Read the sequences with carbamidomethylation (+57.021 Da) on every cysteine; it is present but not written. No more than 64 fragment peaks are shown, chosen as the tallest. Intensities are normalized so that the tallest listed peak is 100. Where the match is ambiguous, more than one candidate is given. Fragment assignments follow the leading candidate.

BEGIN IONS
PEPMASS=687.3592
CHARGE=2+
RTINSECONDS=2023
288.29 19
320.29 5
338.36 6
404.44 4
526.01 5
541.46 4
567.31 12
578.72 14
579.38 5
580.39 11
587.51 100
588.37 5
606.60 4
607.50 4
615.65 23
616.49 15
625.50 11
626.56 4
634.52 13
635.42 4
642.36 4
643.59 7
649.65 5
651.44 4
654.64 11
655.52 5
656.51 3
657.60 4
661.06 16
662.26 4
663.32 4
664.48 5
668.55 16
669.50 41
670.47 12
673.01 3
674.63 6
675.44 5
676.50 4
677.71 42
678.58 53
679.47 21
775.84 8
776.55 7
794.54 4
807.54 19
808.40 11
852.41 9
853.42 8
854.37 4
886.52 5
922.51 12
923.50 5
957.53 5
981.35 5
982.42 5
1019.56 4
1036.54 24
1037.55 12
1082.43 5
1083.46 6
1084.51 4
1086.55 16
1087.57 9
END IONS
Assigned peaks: 288.29: y2 +LR, 580.39: y4 +YE, 679.47: y5 +V, 807.54: y6 +K, 404.44: y6^2, 922.51: y7 +D, 1036.54: y8 +N, 587.51: y9^2 +H, 338.36: b3 +SLH, 567.31: b5 +ND, 794.54: b7 +KV, 957.53: b8 +Y, 1086.55: b9 +E, 1019.56: y8-17, 320.29: b3-18, 776.55: b7-18, 678.58: prec-18^2, 808.40: y6 M+1, 923.50: y7 M+1, 1037.55: y8 M+1, 1087.57: b9 M+1
Leading candidate: SLHNDKVYELR - near certain
Mods: none
Elemental formula: C60H96N18O19
Calculated monoisotopic mass: 1372.7099 Da
Precursor mass error: -4.4 ppm
Explained intensity: 49%
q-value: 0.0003

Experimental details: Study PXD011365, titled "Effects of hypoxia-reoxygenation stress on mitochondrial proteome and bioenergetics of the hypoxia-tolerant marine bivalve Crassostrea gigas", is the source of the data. The sample material stems from Magallana gigas. The sample: material: gill mitochondria; extract: phosphoprotein-enriched mitochondrial proteins. Proteolysis: trypsin. Fragmentation was carried out by CID. Fragment tolerance: 0.5 m/z.